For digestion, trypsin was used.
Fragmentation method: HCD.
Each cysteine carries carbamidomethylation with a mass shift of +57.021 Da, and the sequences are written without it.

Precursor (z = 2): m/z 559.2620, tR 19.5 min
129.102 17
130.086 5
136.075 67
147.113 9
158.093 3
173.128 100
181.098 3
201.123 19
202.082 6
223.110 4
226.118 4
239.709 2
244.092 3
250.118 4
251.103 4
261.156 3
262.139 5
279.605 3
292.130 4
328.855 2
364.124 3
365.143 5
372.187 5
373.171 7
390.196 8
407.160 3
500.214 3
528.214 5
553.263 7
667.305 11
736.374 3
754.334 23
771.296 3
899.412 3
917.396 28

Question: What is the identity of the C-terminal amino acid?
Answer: K (lysine).

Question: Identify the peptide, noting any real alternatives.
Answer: SLYSNYQDK, high

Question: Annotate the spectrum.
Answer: 129.102 y1-H2O, 130.086 y1-NH3, 136.075 immonium Y, 147.113 y1, 173.128 a2, 201.123 b2, 202.082 internal-SN, 244.092 internal-QD, 251.103 internal-YS, 262.139 y2, 292.130 internal-YQ, 365.143 internal-YSN, 372.187 y3-H2O, 373.171 y3-NH3, 390.196 y3, 553.263 y4, 667.305 y5, 754.334 y6, 917.396 y7